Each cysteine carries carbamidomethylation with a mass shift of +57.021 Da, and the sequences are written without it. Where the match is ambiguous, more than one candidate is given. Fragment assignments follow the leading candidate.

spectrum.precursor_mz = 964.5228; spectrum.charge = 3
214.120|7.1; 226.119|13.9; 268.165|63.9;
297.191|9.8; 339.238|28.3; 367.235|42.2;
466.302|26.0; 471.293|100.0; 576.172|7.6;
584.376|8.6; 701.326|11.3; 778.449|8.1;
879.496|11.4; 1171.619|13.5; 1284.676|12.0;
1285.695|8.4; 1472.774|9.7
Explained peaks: y5+ (471.293), y6+ (584.376), y8+ (778.449), y9+ (879.496), y11+ (1171.619), y12+ (1284.676), int(APG) (226.119), int(PGL) (268.165), int(PGLV) (367.235), int(PGLVV) (466.302)
Interpretation: LAAPGLVVVESDEDVLLYETGHIPGAVK
Match confidence: 0.60
Also possible: nothing close

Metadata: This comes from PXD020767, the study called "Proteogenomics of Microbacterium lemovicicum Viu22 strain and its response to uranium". Sample: Microbacterium sp. LEw-1055. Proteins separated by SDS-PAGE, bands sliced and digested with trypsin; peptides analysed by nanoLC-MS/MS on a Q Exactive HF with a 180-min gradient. Enzymatic digestion was performed using trypsin. The mass spectrometer was Q Exactive HF.